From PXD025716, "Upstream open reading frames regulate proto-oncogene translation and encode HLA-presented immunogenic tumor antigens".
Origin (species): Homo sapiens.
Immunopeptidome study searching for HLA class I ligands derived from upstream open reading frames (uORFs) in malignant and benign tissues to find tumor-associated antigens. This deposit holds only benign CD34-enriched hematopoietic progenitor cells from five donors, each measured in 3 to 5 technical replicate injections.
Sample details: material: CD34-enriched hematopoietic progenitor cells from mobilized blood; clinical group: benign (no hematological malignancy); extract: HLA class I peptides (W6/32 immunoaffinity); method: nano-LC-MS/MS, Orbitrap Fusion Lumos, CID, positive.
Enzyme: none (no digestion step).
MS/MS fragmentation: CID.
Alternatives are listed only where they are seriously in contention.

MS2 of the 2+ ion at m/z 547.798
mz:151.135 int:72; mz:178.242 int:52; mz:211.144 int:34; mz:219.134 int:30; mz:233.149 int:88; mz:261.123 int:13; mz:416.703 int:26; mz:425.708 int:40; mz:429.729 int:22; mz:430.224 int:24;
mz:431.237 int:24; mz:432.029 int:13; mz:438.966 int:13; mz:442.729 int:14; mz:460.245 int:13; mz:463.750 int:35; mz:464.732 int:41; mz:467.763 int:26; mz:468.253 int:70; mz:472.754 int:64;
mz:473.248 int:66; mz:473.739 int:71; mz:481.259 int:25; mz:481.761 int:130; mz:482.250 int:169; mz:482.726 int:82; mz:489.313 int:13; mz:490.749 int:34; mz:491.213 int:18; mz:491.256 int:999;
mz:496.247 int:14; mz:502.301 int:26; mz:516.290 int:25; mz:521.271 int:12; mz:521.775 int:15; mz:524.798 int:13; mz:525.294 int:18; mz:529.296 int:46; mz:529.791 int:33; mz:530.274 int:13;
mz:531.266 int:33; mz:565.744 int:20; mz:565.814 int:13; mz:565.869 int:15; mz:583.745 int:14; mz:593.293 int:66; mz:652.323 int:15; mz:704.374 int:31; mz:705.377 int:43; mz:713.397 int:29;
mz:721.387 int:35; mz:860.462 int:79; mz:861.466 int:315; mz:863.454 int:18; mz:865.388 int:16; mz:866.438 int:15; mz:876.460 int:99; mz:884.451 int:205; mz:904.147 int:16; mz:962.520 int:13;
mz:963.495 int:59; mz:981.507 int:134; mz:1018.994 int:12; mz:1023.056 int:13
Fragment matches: 219.134 = y2 +SL; 593.293 = y5 +PNY; 721.387 = y6 +K; 884.451 = y7 +Y; 442.729 = y7^2; 981.507 = y8 +P; 491.256 = y8^2; 211.144 = b2 +IP; 502.301 = b4 +YK; 713.397 = b6 +PN; 876.460 = b7 +Y; 963.495 = b8 +S; 482.250 = b8^2; 866.438 = y7-18; 429.729 = b7-18^2; 430.224 = b7-17^2; 473.248 = b8-18^2; 473.739 = b8-17^2; 261.123 = internal PY
First choice: IPYKPNYSL - near certain, 99%
PTMs: none | Molecular formula: C53H79N11O14 | Explained intensity: 55% | Cleavages seen: 7 of 8 | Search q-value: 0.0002 | From protein: Oxysterol-binding protein 1 (OSBP, P22059) | Location: 409-417 | Species: Homo sapiens | Residues the ladder does not order: P5-N6